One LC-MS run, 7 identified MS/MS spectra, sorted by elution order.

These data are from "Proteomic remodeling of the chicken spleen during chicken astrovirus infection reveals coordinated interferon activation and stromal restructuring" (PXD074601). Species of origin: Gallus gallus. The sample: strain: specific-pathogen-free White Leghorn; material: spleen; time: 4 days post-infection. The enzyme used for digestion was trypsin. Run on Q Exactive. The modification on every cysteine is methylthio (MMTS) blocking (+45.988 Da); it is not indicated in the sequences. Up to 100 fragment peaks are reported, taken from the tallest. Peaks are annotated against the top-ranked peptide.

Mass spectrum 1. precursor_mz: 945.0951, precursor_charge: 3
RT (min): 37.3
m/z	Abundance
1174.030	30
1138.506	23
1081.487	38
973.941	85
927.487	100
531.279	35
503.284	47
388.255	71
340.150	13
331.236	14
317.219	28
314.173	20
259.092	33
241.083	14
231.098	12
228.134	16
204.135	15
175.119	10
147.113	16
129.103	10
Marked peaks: y1 147.113; y5 531.279; y19(2+) 973.941; y22(2+) 1081.487; y23(2+) 1138.506; y24(2+) 1174.030; b2 259.092; y1-H2O 129.103; b2-H2O 241.083; b3-H2O 340.150; a2 231.098; internal VQ 228.134
First choice: EEVQANGSAPAEETGKEEAASSEPASEK at M+1, 90%

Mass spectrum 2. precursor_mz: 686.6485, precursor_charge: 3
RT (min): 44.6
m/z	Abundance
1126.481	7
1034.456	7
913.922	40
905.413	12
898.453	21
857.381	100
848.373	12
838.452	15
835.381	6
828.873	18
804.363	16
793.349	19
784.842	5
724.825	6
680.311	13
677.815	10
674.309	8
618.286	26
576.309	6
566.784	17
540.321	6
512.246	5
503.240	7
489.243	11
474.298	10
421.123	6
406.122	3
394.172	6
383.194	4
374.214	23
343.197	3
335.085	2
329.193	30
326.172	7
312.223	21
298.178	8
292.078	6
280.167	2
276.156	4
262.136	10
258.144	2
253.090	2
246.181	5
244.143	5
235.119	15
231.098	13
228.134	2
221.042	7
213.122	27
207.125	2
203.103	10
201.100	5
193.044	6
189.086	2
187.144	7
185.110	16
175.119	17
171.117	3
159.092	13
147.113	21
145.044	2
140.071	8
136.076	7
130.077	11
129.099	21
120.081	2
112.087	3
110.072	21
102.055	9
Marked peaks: y1 175.119; y3 374.214; y4 489.243; y5 618.286; y6 804.363; y7 905.413; y8 1034.456; y11(2+) 724.825; y12(2+) 793.349; y13(2+) 828.873; y14(2+) 857.381; y15(2+) 913.922; b2 231.098; b9(2+) 512.246; b13(2+) 784.842; y6-NH3(2+) 394.172; y14-H2O(2+) 848.373; b3-H2O 326.172; b4-H2O 383.194; b9-H2O(2+) 503.240; a1 102.055; a2 203.103; precursor-H2O(3+) 680.311; internal TIGA 343.197; immonium H 110.072; immonium R-NH3 112.087; immonium W 159.092
First choice: ETIGAHREEETWEDAQR at M+1, 99%

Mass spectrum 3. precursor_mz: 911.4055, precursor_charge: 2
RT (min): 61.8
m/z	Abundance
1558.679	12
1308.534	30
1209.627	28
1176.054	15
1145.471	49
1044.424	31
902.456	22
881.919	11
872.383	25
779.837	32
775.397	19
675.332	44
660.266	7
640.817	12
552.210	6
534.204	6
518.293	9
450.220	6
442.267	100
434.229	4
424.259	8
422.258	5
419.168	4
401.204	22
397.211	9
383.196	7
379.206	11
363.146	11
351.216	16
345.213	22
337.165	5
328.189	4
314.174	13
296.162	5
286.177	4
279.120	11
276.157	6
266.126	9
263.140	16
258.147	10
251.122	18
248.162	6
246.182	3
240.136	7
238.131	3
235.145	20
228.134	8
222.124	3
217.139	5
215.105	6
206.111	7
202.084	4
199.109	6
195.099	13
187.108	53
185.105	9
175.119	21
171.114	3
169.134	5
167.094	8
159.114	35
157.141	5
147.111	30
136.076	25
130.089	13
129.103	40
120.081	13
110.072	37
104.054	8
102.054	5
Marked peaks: y1 147.111; y4 434.229; y8 872.383; y10 1044.424; y11 1145.471; y12 1308.534; b2 187.108; b3 286.177; b4 401.204; y1-H2O 129.103; b4-H2O 383.196; a2 159.114; internal VVD 314.174; internal VDL 328.189; immonium E 102.054; immonium H 110.072; immonium Y 136.076
First choice: SVVDLYTGN(deam)GHEDAESK, 85% / SVVDLYTGN(deam)GHEDASEK, 10%
The order of two neighbouring residues is in doubt.

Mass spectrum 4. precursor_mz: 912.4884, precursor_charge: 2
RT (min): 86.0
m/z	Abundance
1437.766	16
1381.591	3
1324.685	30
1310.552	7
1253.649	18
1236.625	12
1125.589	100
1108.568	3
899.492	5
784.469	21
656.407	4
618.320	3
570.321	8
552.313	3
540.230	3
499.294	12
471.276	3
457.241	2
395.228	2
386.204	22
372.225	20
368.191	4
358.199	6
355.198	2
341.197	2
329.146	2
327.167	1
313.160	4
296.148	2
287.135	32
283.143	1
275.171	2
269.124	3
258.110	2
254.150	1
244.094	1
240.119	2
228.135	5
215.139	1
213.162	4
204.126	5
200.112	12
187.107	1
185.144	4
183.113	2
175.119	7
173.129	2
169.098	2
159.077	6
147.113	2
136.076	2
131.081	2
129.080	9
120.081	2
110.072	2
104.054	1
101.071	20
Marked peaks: y1 175.119; y6 656.407; y8 784.469; y9 899.492; y11 1125.589; y12 1253.649; y13 1324.685; y14 1437.766; b2 159.077; b3 287.135; b4 386.204; b6 570.321; y11-NH3 1108.568; y12-NH3 1236.625; y12-H2O(2+) 618.320; b3-H2O 269.124; b4-H2O 368.191; b6-H2O 552.313; a2 131.081; internal AP 169.098; internal QV 228.135; internal DGA 244.094; internal ASAP 327.167; immonium Q 101.071
First choice: SAQVLAQPEDGASAPLLR at M+1, 99%

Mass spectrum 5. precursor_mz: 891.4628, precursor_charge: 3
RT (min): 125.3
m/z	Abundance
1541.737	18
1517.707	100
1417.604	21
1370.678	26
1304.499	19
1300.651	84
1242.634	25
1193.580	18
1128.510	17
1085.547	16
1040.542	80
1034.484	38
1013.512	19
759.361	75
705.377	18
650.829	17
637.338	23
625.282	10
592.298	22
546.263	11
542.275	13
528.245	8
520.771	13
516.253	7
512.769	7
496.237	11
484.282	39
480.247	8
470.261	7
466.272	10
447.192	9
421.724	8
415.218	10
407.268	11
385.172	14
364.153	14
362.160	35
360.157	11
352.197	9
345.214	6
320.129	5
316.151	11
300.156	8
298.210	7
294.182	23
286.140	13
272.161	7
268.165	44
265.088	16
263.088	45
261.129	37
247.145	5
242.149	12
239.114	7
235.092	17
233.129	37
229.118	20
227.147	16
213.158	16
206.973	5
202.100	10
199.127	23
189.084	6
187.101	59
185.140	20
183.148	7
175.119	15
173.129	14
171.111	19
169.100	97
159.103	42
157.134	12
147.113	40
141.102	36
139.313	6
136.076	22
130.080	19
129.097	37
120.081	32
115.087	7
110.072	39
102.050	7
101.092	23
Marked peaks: y1 147.113; y5 592.298; y6 705.377; y7(2+) 421.724; y9 1040.542; y9(2+) 520.771; y11 1300.651; y11(2+) 650.829; y17(2+) 1013.512; b4 415.218; b5 546.263; b11 1242.634; b2-H2O 169.100; b3-H2O 268.165; b5-H2O 528.245; internal SVE 316.151; internal THI 352.197; internal VEM 360.157; internal SVEM 447.192; immonium H 110.072; immonium F 120.081; immonium Y 136.076
First choice: VSVEMVFTHVLQPYPTHITQSEK at M+2, 90%

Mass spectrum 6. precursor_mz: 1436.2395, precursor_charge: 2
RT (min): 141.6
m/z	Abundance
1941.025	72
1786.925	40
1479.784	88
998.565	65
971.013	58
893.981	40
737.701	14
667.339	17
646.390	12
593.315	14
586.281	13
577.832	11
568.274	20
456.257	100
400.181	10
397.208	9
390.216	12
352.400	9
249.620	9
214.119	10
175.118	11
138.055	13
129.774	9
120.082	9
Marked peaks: y1 175.118; y4 456.257; y5 593.315; y13 1479.784; y16(2+) 893.981; y18 1941.025; y18(2+) 971.013; b4 400.181; b6 586.281; b6-H2O 568.274; b7-H2O 667.339; internal NV 214.119; immonium F 120.082
First choice: GNVEVSVMNPGPPIPTPLFVTMHPPSR at M+1, 85% / none of these, 15%

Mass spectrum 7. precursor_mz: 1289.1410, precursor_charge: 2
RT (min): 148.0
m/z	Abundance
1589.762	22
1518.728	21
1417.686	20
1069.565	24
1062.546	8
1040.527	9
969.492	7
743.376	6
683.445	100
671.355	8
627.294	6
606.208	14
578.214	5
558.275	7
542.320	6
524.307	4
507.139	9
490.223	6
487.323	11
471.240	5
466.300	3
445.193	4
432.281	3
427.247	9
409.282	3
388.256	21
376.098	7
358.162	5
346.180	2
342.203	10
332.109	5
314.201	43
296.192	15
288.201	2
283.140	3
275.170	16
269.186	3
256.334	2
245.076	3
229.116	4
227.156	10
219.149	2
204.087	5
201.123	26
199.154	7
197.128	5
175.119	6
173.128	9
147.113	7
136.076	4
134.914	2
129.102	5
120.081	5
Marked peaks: y1 147.113; y3 275.170; y4 388.256; y5 487.323; y7 683.445; y10 1062.546; y13 1417.686; y14 1518.728; y15 1589.762; b2 201.123; b3 314.201; b5 542.320; b6 671.355; y1-H2O 129.102; b3-H2O 296.192; b4-H2O 409.282; b5-H2O 524.307; b9-H2O 969.492; b10-H2O 1040.527; a2 173.128; internal VP 197.128; internal ID 229.116; internal DE 245.076; internal DES 332.109; internal LID 342.203; internal IDE 358.162; internal PEC 376.098; internal IDES 445.193; internal PVVLG 466.300; internal PECM 507.139; internal PECMV 606.208
First choice: SILIDESTQATEPECMVPVVLGAK at M+1, 99%